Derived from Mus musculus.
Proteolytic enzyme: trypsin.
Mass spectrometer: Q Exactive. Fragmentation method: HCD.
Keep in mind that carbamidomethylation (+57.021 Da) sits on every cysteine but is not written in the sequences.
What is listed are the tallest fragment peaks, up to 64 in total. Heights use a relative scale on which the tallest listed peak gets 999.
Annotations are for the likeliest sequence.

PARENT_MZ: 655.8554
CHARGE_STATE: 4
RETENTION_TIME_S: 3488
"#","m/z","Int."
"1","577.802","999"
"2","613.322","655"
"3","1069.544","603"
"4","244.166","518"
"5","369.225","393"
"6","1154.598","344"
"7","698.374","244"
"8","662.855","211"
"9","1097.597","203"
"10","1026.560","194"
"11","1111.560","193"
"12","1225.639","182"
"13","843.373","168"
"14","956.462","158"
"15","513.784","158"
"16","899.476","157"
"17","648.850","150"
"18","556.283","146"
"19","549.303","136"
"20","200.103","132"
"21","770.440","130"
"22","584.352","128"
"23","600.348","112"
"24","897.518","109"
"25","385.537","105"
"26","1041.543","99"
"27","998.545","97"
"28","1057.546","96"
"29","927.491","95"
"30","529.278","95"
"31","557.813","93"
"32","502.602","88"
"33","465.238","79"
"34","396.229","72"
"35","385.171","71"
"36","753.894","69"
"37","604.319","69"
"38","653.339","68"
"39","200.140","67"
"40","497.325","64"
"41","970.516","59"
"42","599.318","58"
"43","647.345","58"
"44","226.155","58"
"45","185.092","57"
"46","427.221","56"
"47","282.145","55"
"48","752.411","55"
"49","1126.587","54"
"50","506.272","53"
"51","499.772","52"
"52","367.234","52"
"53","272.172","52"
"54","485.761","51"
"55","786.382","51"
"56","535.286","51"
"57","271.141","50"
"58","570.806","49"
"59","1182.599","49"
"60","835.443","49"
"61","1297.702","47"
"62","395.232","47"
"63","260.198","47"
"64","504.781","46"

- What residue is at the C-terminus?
  Arginine, i.e. R.

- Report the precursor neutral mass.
  Result 2619.392 Da; calc: (m/z − 1.00728) × 4.

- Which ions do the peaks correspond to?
  272.172 → y2
369.225 → y3
497.325 → y4
584.352 → y5
770.440 → y6
899.476 → y7
970.516 → y8
485.761 → y8^2
1057.546 → y9
529.278 → y9^2
1154.598 → y10
577.802 → y10^2
385.537 → y10^3
662.855 → y12^2
600.348 → b6
897.518 → b9
1026.560 → b10
513.784 → b10^2
1097.597 → b11
549.303 → b11^2
648.850 → b13^2
1126.587 → b22^2
753.894 → y14-NH3^2
504.781 → b10-H2O^2
185.092 → internal PS
200.103 → internal AQ
226.155 → internal KP
271.141 → internal AQA
385.171 → internal PSAE
427.221 → internal PSLE

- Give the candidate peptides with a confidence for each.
  #1 VGSSLRPSLEAQAVAPSAEWSKPPR	99%

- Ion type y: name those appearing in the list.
  y2, y3, y4, y5, y6, y7, y8, y9, y10 and y12.